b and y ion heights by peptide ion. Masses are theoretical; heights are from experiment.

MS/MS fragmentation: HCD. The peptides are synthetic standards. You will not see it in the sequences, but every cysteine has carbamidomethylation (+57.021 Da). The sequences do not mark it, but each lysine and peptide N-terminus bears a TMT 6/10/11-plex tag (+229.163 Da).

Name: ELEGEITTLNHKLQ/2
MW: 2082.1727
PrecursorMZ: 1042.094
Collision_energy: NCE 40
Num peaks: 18
359.213 999 b(1)+
472.297 450 b(2)+
601.339 380 b(3)+
617.418 320 y(3)+
658.361 200 b(4)+
754.477 190 y(4)+
787.404 869 b(5)+
868.520 150 y(5)+
900.488 300 b(6)+
912.517 120 b(12)++
981.604 70 y(6)+
1001.535 170 b(7)+
1082.652 80 y(7)+
1102.583 150 b(8)+
1183.700 70 y(8)+
1215.667 60 b(9)+
1329.710 90 b(10)+
1466.769 120 b(11)+

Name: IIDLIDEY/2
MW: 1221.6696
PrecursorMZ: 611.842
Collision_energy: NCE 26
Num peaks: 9
182.081 340 y(1)+
311.124 70 y(2)+
426.151 50 y(3)+
456.338 60 b(2)+
571.365 320 b(3)+
684.449 999 b(4)+
797.533 799 b(5)+
912.560 849 b(6)+
1041.603 500 b(7)+

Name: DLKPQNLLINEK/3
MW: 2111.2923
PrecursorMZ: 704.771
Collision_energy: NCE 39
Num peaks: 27
345.197 390 b(1)+
376.276 430 y(1)+
408.273 529 b(3)++
456.800 50 b(4)++
458.281 150 b(2)+
505.318 220 y(2)+
520.829 240 b(5)++
577.850 999 b(6)++
619.361 619 y(3)+
634.392 809 b(7)++
649.388 20 y(9)++
690.934 509 b(8)++
732.445 410 y(4)+
747.476 100 b(9)++
804.498 50 b(10)++
815.539 140 b(3)+
828.016 30 y(10)++
845.529 210 y(5)+
869.019 30 b(11)++
884.558 60 y(11)++
958.613 60 y(6)+
1040.651 20 b(5)+
1072.656 50 y(7)+
1154.693 30 b(6)+
1267.777 20 b(7)+
1297.768 120 y(9)+
1380.861 20 b(8)+

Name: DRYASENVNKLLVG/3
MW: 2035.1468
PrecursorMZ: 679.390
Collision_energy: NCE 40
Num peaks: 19
175.108 180 y(2)+
251.153 320 b(2)++
345.197 300 b(1)+
368.203 60 b(4)++
401.276 60 y(4)+
411.719 100 b(5)++
476.240 579 b(6)++
533.262 999 b(7)++
582.796 300 b(8)++
639.817 699 b(9)++
758.534 100 y(5)+
818.446 500 b(10)++
846.486 60 y(13)++
872.577 200 y(6)+
874.988 140 b(11)++
951.473 140 b(6)+
1065.516 320 b(7)+
1164.585 120 b(8)+
1278.628 180 b(9)+

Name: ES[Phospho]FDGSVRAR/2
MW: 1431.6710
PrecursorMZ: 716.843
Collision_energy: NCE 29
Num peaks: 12
175.119 180 y(1)+
246.156 80 y(2)+
359.213 470 b(1)+
402.257 20 y(3)+
501.326 20 y(4)+
526.211 70 b(2)+
629.787 20 b(9)++
645.379 999 y(6)+
788.307 350 b(4)+
907.474 70 y(8)+
1074.473 40 y(9)+
1187.530 40 b(8)+

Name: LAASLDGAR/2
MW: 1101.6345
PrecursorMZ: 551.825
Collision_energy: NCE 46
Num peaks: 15
175.119 599 y(1)+
246.156 30 y(2)+
303.178 999 y(3)+
343.254 280 b(1)+
414.291 270 b(2)+
418.204 30 y(4)+
485.328 260 b(3)+
531.289 20 y(5)+
572.361 320 b(4)+
618.321 30 y(6)+
685.445 40 b(5)+
689.358 40 y(7)+
760.395 90 y(8)+
800.472 100 b(6)+
857.493 40 b(7)+

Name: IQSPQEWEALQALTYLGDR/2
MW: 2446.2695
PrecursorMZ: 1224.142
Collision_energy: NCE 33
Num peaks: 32
175.119 559 y(1)+
290.146 30 y(2)+
343.254 789 b(1)+
347.167 160 y(3)+
460.251 150 y(4)+
471.313 999 b(2)+
558.345 849 b(3)+
623.315 160 y(5)+
655.398 20 b(4)+
724.362 230 y(6)+
783.456 180 b(5)+
837.446 160 y(7)+
908.484 220 y(8)+
912.499 440 b(6)+
945.473 40 y(16)++
1036.542 240 y(9)+
1098.578 180 b(7)+
1149.626 160 y(10)+
1220.663 350 y(11)+
1227.621 270 b(8)+
1298.658 220 b(9)+
1349.706 210 y(12)+
1411.742 170 b(10)+
1535.785 260 y(13)+
1539.800 110 b(11)+
1610.838 80 b(12)+
1664.828 100 y(14)+
1723.922 60 b(13)+
1792.886 30 y(15)+
1824.969 20 b(14)+
1889.939 380 y(16)+
1976.971 180 y(17)+